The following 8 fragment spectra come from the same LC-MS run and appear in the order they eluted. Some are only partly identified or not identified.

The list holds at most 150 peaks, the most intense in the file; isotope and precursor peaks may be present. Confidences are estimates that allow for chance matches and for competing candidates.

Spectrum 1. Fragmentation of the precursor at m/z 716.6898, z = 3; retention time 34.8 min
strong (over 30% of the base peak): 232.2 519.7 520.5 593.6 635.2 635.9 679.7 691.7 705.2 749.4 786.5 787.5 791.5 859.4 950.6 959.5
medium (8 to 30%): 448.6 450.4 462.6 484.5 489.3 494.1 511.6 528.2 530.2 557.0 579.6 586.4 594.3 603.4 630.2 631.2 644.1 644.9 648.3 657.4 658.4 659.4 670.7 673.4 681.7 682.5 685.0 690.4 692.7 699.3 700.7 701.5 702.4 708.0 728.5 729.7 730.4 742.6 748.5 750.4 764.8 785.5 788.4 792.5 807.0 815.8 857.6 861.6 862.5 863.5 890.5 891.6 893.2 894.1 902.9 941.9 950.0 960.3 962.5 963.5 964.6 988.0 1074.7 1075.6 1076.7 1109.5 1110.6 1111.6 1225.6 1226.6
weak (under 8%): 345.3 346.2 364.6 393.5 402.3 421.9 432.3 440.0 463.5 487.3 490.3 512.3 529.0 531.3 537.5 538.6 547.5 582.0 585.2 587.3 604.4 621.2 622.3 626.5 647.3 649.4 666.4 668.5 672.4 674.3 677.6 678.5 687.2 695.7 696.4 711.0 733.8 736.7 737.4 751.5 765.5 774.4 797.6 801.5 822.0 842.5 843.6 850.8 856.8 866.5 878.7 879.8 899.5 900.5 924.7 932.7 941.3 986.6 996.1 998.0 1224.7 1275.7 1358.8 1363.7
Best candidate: (+229.16)-ATQQQ(+0.98)HDFTLTQTADGR - about even, 45% or (+229.16)-ATQQ(+0.98)QHDFTLTQTADGR - less likely, 35% or (+229.16)-ATQ(+0.98)QQHDFTLTQTADGR - less likely, 5%
Explained peaks under the best match:
- 232.2: y2
- 402.3: b2
- 520.5: b7²⁺
- 530.2: b3
- 593.6: b8²⁺
- 647.3: y6
- 658.4: b4
- 681.7: y12²⁺
- 730.4: y7-H2O
- 748.5: y7
- 787.5: b5
- 788.4: b5 isotope
- 815.8: b12²⁺
- 861.6: y8
- 962.5: y9
- 1109.5: y10
- 1224.7: y11

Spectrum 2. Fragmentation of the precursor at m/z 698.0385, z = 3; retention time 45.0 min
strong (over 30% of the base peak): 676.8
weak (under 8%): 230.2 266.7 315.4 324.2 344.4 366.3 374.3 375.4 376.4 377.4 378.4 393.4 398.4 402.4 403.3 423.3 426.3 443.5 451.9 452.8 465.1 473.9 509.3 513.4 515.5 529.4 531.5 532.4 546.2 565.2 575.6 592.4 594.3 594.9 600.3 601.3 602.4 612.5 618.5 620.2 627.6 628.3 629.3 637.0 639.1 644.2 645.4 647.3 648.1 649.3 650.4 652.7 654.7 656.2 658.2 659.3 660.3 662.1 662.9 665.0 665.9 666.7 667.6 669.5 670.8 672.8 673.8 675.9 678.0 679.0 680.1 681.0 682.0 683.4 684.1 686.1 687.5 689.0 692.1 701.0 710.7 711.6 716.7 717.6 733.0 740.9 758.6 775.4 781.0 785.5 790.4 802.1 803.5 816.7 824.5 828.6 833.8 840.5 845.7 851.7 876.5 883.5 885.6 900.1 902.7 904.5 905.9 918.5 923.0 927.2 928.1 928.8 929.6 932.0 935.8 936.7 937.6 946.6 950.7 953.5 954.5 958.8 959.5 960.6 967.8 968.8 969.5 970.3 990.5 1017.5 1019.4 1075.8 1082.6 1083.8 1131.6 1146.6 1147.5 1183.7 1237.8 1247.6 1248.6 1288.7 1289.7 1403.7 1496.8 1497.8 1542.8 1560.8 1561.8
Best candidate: (+229.16)-PVSDM(+15.99)ELETPTDK(+229.16)R - highly likely, 85%
Explained peaks:
- 266.7: y2²⁺
- 473.9: y6²⁺
- 594.9: y8²⁺
- 628.3: b4
- 629.3: b4 isotope
- 733.0: y10²⁺
- 1146.6: b8
- 1147.5: b8 isotope

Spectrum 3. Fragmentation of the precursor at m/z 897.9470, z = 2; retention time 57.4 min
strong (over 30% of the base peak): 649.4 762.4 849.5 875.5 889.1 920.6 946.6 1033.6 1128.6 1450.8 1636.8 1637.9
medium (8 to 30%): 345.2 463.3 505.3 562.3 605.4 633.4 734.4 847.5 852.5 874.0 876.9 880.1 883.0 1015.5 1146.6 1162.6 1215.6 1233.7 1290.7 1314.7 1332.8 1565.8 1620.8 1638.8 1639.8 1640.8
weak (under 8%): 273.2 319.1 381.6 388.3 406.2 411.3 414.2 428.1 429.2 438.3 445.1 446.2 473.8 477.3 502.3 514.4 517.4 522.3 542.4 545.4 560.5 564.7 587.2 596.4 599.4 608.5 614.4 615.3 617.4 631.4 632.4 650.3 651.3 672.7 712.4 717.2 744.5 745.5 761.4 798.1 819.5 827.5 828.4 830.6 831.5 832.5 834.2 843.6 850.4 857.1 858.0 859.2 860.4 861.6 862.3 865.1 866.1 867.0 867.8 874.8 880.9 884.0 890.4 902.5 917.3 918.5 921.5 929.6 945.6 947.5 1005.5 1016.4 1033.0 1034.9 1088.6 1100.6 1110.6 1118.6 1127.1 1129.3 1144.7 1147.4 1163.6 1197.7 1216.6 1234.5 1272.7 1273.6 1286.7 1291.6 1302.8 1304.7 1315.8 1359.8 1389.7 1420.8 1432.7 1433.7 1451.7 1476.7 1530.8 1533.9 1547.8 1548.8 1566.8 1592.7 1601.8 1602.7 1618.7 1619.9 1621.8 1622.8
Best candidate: (+229.16)-DC(+57.02)QELASISVGSGSR - almost certain, 99%
Explained peaks:
- 319.1: y3
- 345.2: b1
- 406.2: y4
- 463.3: y5
- 477.3: a2
- 505.3: b2
- 545.4: y6-NH3
- 562.3: y6
- 605.4: a3
- 631.4: y7-H2O
- 632.4: y7-NH3
- 633.4: b3
- 649.4: y7
- 650.3: y7 isotope
- 734.4: a4
- 762.4: y8 or b4
- 831.5: y9-H2O
- 847.5: a5
- 849.5: y9
- 850.4: y9 isotope
- 875.5: b5
- 889.1: p-H2O²⁺
- 902.5: y10-H2O
- 918.5: a6
- 920.6: y10
- 921.5: y10 isotope
- 929.6: b6-NH3
- 946.6: b6
- 947.5: b6 isotope
- 1015.5: b7-H2O
- 1033.6: y11
- 1128.6: b8-H2O
- 1144.7: y12-H2O
- 1146.6: b8
- 1147.4: b8 isotope
- 1162.6: y12
- 1163.6: y12 isotope
- 1215.6: b9-H2O
- 1233.7: b9
- 1234.5: b9 isotope
- 1272.7: y13-H2O
- 1290.7: y13
- 1291.6: y13 isotope
- 1314.7: b10-H2O
- 1332.8: b10
- 1389.7: b11
- 1432.7: y14-H2O
- 1433.7: y14-NH3
- 1450.8: y14
- 1451.7: y14 isotope
- 1476.7: b12
- 1533.9: b13
- 1620.8: b14
- 1621.8: b14 isotope

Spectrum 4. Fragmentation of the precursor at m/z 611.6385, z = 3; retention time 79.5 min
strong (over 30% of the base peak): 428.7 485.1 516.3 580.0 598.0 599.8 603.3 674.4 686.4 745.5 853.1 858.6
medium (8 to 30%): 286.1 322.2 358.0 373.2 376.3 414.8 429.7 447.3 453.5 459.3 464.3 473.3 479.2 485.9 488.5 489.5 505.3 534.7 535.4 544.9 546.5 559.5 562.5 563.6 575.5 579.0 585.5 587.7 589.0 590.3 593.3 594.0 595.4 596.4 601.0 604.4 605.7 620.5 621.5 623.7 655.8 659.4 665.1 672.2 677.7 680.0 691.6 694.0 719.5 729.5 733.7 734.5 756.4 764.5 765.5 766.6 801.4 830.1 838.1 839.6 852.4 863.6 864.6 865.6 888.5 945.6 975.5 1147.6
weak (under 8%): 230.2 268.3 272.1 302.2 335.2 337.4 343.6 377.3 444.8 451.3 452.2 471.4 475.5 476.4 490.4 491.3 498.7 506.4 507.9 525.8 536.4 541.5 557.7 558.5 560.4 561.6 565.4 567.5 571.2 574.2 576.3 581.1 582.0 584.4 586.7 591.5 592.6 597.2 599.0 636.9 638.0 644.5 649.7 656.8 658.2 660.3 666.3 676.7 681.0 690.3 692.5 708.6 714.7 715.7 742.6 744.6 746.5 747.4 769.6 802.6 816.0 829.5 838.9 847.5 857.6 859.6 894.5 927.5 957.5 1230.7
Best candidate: (+229.16)-SLEDALSSDT(-18.01)SGHFR - more likely than not, 65% or (+229.16)-SLEDALSSDTS(-18.01)GHFR - less likely, 15% or (+229.16)-SLEDALSSD(-18.01)TSGHFR - less likely, 5%
Explained peaks under the best match:
- 322.2: y2
- 444.8: y8²⁺
- 459.3: y3
- 473.3: b7²⁺
- 488.5: y9²⁺
- 516.3: y4
- 544.9: y10²⁺
- 559.5: b3
- 560.4: b3 isotope
- 603.3: y5
- 604.4: y5 isotope
- 605.7: p-H2O³⁺
- 638.0: y12²⁺
- 659.4: b11²⁺
- 674.4: b4
- 686.4: y6
- 745.5: b5
- 746.5: b5 isotope
- 756.4: b13²⁺
- 801.4: y7
- 802.6: y7 isotope
- 830.1: b14²⁺
- 858.6: b6
- 859.6: b6 isotope
- 888.5: y8
- 927.5: b7-H2O
- 945.6: b7
- 975.5: y9
- 1147.6: b9
- 1230.7: b10

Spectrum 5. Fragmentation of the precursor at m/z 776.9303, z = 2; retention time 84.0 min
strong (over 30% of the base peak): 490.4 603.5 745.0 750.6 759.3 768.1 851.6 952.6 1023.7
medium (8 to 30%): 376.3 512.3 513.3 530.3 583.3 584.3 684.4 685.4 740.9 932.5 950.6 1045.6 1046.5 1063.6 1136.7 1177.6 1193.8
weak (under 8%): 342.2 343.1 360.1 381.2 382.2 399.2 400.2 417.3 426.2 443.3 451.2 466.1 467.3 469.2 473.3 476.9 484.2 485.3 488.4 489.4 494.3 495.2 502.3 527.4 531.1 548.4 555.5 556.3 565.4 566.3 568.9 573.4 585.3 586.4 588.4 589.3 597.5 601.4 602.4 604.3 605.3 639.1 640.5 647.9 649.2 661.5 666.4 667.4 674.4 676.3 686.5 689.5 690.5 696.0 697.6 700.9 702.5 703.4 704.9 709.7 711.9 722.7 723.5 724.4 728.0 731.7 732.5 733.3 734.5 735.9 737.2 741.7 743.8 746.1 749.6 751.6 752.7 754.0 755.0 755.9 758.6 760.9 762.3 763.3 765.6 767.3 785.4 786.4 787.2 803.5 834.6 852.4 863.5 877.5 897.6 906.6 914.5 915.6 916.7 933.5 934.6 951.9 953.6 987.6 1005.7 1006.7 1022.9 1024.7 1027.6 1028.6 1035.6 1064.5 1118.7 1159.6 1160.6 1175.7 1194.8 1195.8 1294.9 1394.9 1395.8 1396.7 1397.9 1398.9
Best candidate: SGNTGIATTFINK(+229.16) - almost certain, 99%
Explained peaks:
- 360.1: b4
- 376.3: y1
- 399.2: b5-H2O
- 473.3: y2-NH3
- 490.4: y2
- 502.3: a6
- 512.3: b6-H2O
- 530.3: b6
- 583.3: b7-H2O
- 597.5: y9²⁺
- 601.4: b7
- 602.4: b7 isotope
- 603.5: y3
- 604.3: y3 isotope
- 647.9: y10²⁺
- 684.4: b8-H2O
- 685.4: b8-NH3
- 686.5: b8-NH3 isotope
- 702.5: b8
- 703.4: b8 isotope
- 750.6: y4
- 751.6: y4 isotope
- 768.1: p-H2O²⁺
- 785.4: b9-H2O
- 803.5: b9
- 851.6: y5
- 932.5: b10-H2O
- 950.6: b10
- 952.6: y6
- 953.6: y6 isotope
- 1005.7: y7-H2O
- 1006.7: y7-H2O isotope
- 1023.7: y7
- 1024.7: y7 isotope
- 1045.6: b11-H2O
- 1046.5: b11-NH3
- 1063.6: b11
- 1064.5: b11 isotope
- 1136.7: y8
- 1159.6: b12-H2O
- 1177.6: b12
- 1193.8: y9
- 1194.8: y9 isotope

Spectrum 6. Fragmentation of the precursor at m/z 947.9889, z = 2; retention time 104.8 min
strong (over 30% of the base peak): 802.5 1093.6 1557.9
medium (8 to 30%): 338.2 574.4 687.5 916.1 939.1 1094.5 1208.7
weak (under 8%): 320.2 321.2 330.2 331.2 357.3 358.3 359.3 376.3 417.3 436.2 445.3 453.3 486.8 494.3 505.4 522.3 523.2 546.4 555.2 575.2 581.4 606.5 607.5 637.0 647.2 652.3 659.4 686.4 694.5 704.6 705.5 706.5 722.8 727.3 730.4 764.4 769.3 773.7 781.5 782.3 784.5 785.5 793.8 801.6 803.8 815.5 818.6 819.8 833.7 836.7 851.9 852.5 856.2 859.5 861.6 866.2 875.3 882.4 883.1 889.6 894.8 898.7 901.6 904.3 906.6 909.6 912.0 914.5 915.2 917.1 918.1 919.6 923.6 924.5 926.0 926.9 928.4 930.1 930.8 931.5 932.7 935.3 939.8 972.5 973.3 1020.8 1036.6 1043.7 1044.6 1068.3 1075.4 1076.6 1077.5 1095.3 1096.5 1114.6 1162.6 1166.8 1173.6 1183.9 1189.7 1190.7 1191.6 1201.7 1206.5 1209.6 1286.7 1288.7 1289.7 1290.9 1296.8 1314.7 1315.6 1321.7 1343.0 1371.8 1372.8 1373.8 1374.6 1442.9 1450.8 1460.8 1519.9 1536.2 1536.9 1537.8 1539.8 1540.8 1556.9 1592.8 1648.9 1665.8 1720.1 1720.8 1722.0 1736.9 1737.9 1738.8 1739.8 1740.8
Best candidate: (+229.16)-QSELN(+0.98)GIAASLGADYR - almost certain, 99%
Explained peaks:
- 338.2: y2
- 358.3: b1
- 546.4: a3
- 574.4: b3
- 575.2: b3 isotope
- 581.4: y5
- 659.4: a4
- 687.5: b4
- 694.5: y6
- 781.5: y7
- 782.3: y7 isotope
- 802.5: b5
- 852.5: y8
- 859.5: b6
- 923.6: y9
- 924.5: y9 isotope
- 939.1: p-H2O²⁺
- 972.5: b7
- 973.3: b7 isotope
- 1036.6: y10
- 1043.7: b8
- 1044.6: b8 isotope
- 1093.6: y11
- 1094.5: y11 isotope
- 1114.6: b9
- 1190.7: y12-H2O
- 1191.6: y12-H2O isotope
- 1201.7: b10
- 1208.7: y12
- 1209.6: y12 isotope
- 1296.8: b11-H2O
- 1314.7: b11
- 1315.6: b11 isotope
- 1321.7: y13
- 1450.8: y14
- 1537.8: y15
- 1539.8: b14-H2O
- 1540.8: b14-H2O isotope
- 1557.9: b14
- 1720.8: b15
- 1722.0: b15 isotope

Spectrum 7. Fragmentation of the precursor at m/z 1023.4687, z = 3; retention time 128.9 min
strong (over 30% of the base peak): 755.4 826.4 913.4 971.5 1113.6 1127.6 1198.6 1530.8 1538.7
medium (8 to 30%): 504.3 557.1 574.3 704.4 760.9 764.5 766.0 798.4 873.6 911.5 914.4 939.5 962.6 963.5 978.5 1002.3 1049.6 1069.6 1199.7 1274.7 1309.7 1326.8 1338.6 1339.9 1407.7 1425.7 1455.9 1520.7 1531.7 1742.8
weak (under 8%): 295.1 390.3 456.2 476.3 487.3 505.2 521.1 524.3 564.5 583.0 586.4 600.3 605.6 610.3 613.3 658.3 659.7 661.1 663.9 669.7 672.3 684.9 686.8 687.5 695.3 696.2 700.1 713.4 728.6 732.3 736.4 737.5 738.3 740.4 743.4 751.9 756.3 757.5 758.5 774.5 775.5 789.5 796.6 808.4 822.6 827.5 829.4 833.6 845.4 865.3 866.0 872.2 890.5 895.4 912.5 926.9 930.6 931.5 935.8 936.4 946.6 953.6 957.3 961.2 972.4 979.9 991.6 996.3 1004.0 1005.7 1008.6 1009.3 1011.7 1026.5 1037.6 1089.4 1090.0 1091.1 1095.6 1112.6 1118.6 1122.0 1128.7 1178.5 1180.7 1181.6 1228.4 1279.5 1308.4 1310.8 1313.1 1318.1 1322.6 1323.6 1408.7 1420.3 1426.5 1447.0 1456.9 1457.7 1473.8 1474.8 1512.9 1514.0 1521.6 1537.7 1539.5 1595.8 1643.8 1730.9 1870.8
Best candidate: (+229.16)-C(+57.02)NPYM(+15.99)DSPQSIGFQATISAPHMHAY - almost certain, 99%
Explained peaks:
- 476.3: a2
- 487.3: b2-NH3
- 504.3: b2
- 505.2: b2 isotope
- 658.3: y5
- 663.9: y12²⁺
- 755.4: y6
- 756.3: y6 isotope
- 764.5: b4
- 766.0: y14²⁺
- 798.4: b12²⁺
- 808.4: y7-H2O
- 826.4: y7
- 827.5: y7 isotope
- 866.0: y16²⁺
- 895.4: y8-H2O
- 911.5: b5
- 912.5: b5 isotope
- 913.4: y8
- 914.4: y8 isotope
- 939.5: b23³⁺
- 962.6: b15-H2O²⁺
- 971.5: b15²⁺
- 978.5: y18²⁺
- 1069.6: b17-H2O²⁺
- 1113.6: b7
- 1127.6: y10
- 1128.7: y10 isotope
- 1198.6: y11
- 1199.7: y11 isotope
- 1274.7: b21²⁺
- 1309.7: y12-NH3
- 1310.8: y12-NH3 isotope
- 1326.8: y12
- 1338.6: b9
- 1339.9: y24²⁺ or b22²⁺
- 1407.7: b10-H2O
- 1425.7: b10
- 1426.5: b10 isotope
- 1473.8: y13
- 1474.8: y13 isotope
- 1520.7: b11-H2O
- 1521.6: b11-H2O isotope
- 1530.8: y14
- 1531.7: y14 isotope
- 1538.7: b11
- 1539.5: b11 isotope
- 1595.8: b12
- 1643.8: y15
- 1730.9: y16
- 1742.8: b13
- 1870.8: b14

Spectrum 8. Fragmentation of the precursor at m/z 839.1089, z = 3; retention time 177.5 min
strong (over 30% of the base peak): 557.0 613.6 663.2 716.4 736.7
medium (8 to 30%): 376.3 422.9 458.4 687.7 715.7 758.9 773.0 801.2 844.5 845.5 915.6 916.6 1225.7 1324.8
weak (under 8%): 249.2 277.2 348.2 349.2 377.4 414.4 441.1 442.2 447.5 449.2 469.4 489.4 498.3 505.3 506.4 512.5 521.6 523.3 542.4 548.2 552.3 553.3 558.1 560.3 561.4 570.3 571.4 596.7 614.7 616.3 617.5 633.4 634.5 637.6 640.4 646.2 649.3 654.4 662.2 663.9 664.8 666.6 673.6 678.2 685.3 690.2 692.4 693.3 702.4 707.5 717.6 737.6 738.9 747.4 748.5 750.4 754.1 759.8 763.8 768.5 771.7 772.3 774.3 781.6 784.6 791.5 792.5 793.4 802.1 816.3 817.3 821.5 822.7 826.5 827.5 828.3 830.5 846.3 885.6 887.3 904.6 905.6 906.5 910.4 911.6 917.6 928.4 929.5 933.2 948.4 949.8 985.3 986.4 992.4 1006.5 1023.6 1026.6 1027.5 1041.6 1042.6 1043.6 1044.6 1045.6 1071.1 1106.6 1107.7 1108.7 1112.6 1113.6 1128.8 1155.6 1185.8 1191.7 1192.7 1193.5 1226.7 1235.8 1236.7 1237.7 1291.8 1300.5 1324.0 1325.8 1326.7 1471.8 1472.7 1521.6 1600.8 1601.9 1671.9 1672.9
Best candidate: (+229.16)-AEDNADT(-18.01)LALVFEAPNQEK(+229.16) - about even, 50% or (+229.16)-AED(-18.01)NADTLALVFEAPNQEK(+229.16) - less likely, 20% or (+229.16)-AEDNAD(-18.01)TLALVFEAPNQEK(+229.16) - less likely, 20%
Explained peaks under the best match:
- 376.3: y1
- 377.4: y1 isotope
- 422.9: y5²⁺
- 458.4: y6²⁺
- 505.3: y2
- 506.4: y2 isotope
- 557.0: b9²⁺
- 613.6: b10²⁺
- 633.4: y3
- 634.5: y3 isotope
- 663.2: b11²⁺
- 736.7: b12²⁺
- 747.4: y4
- 748.5: y4 isotope
- 801.2: b13²⁺
- 826.5: y5-H2O
- 844.5: y5
- 845.5: b6
- 846.3: b6 isotope
- 915.6: y6
- 916.6: y6 isotope
- 1041.6: b8
- 1042.6: b8 isotope
- 1044.6: y7
- 1045.6: y7 isotope
- 1112.6: b9
- 1191.7: y8
- 1225.7: b10
- 1226.7: b10 isotope
- 1324.8: b11
- 1325.8: b11 isotope
- 1600.8: b13
- 1601.9: b13 isotope

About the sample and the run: Biological source: Homo sapiens. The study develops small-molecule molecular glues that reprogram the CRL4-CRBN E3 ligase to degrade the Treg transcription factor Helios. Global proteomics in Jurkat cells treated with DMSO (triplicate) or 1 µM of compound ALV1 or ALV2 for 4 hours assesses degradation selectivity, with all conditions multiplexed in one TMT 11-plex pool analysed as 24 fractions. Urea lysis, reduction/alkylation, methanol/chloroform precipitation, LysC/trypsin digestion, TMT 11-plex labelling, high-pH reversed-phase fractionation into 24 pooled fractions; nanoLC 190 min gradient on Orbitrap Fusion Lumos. The sample: run type: fraction series; strain: Jurkat; material: cells; health: T-cell acute lymphoblastic leukemia cell line; time: 4 hours; tmt channels: vehicle (DMSO) x3, ALV1 1 µM, ALV2 1 µM; fraction: 15. Protease for the digest: trypsin. Fragment spectra were generated by CID and measured on Orbitrap Fusion Lumos. MS2 resolution: low (0.5 m/z tolerance).